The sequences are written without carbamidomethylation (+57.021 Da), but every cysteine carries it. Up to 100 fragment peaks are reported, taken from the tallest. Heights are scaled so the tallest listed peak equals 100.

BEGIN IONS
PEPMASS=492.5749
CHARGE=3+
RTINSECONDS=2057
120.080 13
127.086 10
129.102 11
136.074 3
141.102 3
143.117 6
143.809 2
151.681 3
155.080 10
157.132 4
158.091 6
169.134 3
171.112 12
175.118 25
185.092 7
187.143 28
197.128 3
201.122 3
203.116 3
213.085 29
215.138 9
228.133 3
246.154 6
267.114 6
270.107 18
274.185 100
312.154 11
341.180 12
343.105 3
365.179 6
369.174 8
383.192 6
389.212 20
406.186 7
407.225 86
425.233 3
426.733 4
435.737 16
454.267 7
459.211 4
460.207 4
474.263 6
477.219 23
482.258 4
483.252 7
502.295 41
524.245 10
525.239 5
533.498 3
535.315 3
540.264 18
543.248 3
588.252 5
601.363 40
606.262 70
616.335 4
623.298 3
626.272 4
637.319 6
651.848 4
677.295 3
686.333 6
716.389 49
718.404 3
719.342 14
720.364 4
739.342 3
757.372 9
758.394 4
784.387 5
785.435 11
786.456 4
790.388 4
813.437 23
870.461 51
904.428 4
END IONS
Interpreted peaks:
- y5, 606.262
- b8, 870.461
- a2, 187.143
- y1, 175.118
- y4, 477.219
- y6, 719.342
- b2, 215.138
- b7, 757.372
- y3, 406.186
- b6, 686.333
- y1-17, 158.091
- y2, 246.154
- y5-18, 588.252
- y7, 790.388
- y8, 904.428
- b4, 459.211
- b2-18, 197.128
Proposed sequence: TIEDLNAIEACAR
ID confidence: 0.99
Lower-ranked matches: none in contention
Modifications: only the fixed ones
Molecular formula: C60H102N18O23S
Monoisotopic mass: 1474.7086 Da
Share of listed intensity explained: 28%
Backbone bonds with an ion: 10 of 12
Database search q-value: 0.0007
Measured neutral mass: 1474.703 Da

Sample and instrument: Protease: trypsin. How were the spectra acquired? On Orbitrap Exploris 480, using HCD.